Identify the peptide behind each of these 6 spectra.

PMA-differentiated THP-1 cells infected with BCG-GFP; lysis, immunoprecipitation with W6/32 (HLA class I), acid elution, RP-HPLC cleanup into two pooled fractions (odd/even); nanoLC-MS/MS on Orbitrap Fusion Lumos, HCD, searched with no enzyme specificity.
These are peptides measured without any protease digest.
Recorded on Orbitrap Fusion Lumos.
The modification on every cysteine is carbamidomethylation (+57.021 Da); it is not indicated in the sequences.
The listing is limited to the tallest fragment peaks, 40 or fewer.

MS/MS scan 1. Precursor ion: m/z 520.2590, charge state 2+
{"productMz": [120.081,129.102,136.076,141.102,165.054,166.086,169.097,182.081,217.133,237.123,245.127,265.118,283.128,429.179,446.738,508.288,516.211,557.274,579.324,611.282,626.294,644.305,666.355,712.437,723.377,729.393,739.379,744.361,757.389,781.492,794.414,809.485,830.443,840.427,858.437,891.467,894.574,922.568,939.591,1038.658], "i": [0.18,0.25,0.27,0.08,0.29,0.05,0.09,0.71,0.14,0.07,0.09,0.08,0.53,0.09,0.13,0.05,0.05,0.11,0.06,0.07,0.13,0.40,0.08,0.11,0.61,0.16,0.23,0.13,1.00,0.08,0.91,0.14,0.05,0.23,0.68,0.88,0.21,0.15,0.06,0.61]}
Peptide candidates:
1. KPMAESITY: high
Chemical formula: C46H74N10O15S
Monoisotopic mass: 1038.5056 Da
Precursor mass error: -2.1 ppm
Intensity explained: 46%
Fragment ions: 182.081 is y1 | 283.128 is y2 | 557.274 is b5 | 644.305 is b6 | 757.389 is b7 | 858.437 is b8 | 265.118 is y2-H2O | 626.294 is b6-H2O | 739.379 is b7-H2O | 840.427 is b8-H2O | 729.393 is a7 | 830.443 is a8 | 429.179 is int(PMAE) | 516.211 is int(PMAES) | 136.076 is Y immonium

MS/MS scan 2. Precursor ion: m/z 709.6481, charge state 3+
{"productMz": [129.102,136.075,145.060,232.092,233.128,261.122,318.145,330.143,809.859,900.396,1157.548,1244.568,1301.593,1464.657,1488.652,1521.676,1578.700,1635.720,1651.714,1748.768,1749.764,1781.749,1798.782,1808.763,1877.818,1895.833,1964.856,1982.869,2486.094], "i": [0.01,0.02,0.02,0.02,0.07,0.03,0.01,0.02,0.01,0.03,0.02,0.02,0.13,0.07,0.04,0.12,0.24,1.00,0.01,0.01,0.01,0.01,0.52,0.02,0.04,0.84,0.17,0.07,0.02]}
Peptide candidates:
1. SGSPYGGGYGSGGGSGGYGSRRF: fairly high
Chemical formula: C90H127N29O32
Monoisotopic mass: 2125.9202 Da
Precursor mass error: +1.1 ppm
Intensity explained: 95%
Fragment ions: 1157.548 is y12 | 1244.568 is y13 | 1301.593 is y14 | 1464.657 is y15 | 1521.676 is y16 | 1578.700 is y17 | 1635.720 is y18 | 1798.782 is y19 | 1895.833 is y20 | 1982.869 is y21 | 145.060 is b2 | 232.092 is b3 | 1781.749 is y19-NH3 | 1877.818 is y20-H2O | 1964.856 is y21-H2O | 233.128 is int(PY-CO) | 261.122 is int(PY) | 318.145 is int(PYG) | 136.075 is Y immonium

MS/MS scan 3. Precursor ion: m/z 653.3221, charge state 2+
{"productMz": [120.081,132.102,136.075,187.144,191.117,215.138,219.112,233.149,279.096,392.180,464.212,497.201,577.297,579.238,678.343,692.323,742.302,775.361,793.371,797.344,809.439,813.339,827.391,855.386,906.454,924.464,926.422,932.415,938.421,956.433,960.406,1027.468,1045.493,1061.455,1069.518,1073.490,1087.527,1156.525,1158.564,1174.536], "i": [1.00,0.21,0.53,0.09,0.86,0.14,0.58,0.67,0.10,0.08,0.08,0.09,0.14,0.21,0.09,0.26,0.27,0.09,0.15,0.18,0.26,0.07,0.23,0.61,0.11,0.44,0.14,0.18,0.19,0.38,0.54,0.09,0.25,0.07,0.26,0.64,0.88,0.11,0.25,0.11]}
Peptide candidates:
1. FAYDGKDYLTL: high
Chemical formula: C62H88N12O19
Monoisotopic mass: 1304.6289 Da
Precursor mass error: +0.6 ppm
Intensity explained: 73%
Fragment ions: 132.102 is y1 | 233.149 is y2 | 809.439 is y7 | 924.464 is y8 | 1087.527 is y9 | 1158.564 is y10 | 219.112 is b2 | 497.201 is b4 | 797.344 is b7 | 960.406 is b8 | 1073.490 is b9 | 1174.536 is b10 | 215.138 is y2-H2O | 906.454 is y8-H2O | 1069.518 is y9-H2O | 1156.525 is b10-H2O | 191.117 is a2 | 932.415 is a8 | 1045.493 is a9 | 279.096 is int(YD) | 392.180 is int(DYL) | 464.212 is int(YDGK) | 120.081 is F immonium | 136.075 is Y immonium

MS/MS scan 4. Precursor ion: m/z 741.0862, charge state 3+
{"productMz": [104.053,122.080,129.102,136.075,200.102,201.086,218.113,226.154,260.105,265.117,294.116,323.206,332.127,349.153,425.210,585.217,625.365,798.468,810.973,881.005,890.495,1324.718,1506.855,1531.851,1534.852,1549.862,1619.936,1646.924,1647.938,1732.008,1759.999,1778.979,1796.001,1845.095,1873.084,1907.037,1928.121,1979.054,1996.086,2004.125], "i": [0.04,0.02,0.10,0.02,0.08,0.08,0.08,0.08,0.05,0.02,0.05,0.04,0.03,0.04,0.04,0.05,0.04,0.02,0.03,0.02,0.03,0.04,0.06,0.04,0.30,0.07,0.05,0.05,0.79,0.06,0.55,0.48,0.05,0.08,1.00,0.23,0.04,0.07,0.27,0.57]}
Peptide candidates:
1. PKPPKPVSKMRMATPLLMQA: fairly high
Chemical formula: C99H173N27O24S3
Monoisotopic mass: 2220.2309 Da
Precursor mass error: +2.6 ppm
Intensity explained: 57%
Fragment ions: 218.113 is y2 | 349.153 is y3 | 1996.086 is y18 | 226.154 is b2 | 323.206 is b3 | 1549.862 is b14 | 1646.924 is b15 | 1759.999 is b16 | 1873.084 is b17 | 2004.125 is b18 | 200.102 is y2-H2O | 201.086 is y2-NH3 | 332.127 is y3-NH3 | 1979.054 is y18-NH3 | 1531.851 is b14-H2O | 1732.008 is a16 | 1845.095 is a17 | 260.105 is int(MQ) | 104.053 is M immonium

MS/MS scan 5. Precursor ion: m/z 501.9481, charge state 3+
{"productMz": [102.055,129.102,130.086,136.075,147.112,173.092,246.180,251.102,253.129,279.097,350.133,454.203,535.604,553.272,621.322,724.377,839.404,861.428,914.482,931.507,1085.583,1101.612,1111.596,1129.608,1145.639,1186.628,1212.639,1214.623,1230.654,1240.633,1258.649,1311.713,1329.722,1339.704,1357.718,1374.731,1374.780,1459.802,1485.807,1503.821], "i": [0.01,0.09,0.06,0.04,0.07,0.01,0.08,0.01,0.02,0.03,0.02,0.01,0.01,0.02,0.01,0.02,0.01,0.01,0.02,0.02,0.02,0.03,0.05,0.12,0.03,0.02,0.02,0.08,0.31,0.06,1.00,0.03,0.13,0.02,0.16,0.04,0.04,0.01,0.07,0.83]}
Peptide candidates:
1. EAGFRRLTPTEVK: fairly high
Chemical formula: C66H110N20O20
Monoisotopic mass: 1502.8205 Da
Precursor mass error: +1.3 ppm
Intensity explained: 85%
Fragment ions: 147.112 is y1 | 246.180 is y2 | 1374.780 is y12 | 931.507 is b8 | 1129.608 is b10 | 1258.649 is b11 | 1357.718 is b12 | 129.102 is y1-H2O | 130.086 is y1-NH3 | 914.482 is b8-NH3 | 1111.596 is b10-H2O | 1240.633 is b11-H2O | 1339.704 is b12-H2O | 102.055 is a1 | 173.092 is a2 | 1101.612 is a10 | 1230.654 is a11 | 1329.722 is a12 | 1503.821 is prec

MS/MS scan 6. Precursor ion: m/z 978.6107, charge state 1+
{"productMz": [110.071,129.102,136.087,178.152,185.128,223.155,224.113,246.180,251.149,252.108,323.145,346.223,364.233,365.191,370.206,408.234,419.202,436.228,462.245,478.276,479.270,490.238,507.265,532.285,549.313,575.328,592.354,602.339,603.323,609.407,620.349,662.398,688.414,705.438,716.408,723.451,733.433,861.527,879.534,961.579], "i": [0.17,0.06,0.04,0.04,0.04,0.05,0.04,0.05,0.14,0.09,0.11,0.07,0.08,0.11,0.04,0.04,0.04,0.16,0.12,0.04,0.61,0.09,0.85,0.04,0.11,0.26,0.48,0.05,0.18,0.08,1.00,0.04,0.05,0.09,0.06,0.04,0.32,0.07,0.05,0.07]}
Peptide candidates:
1. ALANHLIKV: high
Chemical formula: C45H79N13O11
Monoisotopic mass: 977.6022 Da
Precursor mass error: +1.2 ppm
Intensity explained: 84%
Fragment ions: 246.180 is y2 | 609.407 is y5 | 723.451 is y6 | 185.128 is b2 | 370.206 is b4 | 507.265 is b5 | 620.349 is b6 | 733.433 is b7 | 861.527 is b8 | 490.238 is b5-NH3 | 602.339 is b6-H2O | 603.323 is b6-NH3 | 716.408 is b7-NH3 | 479.270 is a5 | 592.354 is a6 | 705.438 is a7 | 961.579 is prec-NH3 | 223.155 is int(HL-CO) | 224.113 is int(NH-CO) | 251.149 is int(HL) | 252.108 is int(NH) | 323.145 is int(ANH) | 364.233 is int(HLI) | 365.191 is int(NHL) | 436.228 is int(LANH) | 478.276 is int(NHLI) | 110.071 is H immonium